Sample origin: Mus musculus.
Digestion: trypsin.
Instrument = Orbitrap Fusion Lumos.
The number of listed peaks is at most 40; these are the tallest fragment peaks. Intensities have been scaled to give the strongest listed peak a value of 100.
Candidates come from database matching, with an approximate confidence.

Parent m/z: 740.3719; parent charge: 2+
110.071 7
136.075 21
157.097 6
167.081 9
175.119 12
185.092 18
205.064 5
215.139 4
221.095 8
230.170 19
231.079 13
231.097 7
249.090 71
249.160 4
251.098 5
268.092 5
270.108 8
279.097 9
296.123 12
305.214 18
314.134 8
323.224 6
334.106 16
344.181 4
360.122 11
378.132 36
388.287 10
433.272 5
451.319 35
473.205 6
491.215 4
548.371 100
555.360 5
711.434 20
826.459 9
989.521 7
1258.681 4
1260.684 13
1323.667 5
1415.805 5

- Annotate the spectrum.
  y1 451.319; y2 548.371; y3 711.434; y4 826.459; y5 989.521; b2 249.090; b3 378.132; b4 491.215; b2-CH4SO 185.092; b2-H2O 231.079; b3-CH4SO 314.134; b3-H2O 360.122; b4-H2O 473.205; a2 221.095; internal-TE 231.097; internal-YD 279.097; internal-TEL 344.181; imm(Y) 136.075; whole tag 305.214

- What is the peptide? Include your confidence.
  M(+15.99)TELYDYPK(+304.21), confident

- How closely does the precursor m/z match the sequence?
  Against the calculated m/z of 740.3717, the error is +0.3 ppm.

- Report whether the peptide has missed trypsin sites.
  There are none.

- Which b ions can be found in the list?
  b2, b3 and b4.

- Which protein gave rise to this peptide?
  Prolyl endopeptidase (Prep, Q9QUR6), residues 67 to 75.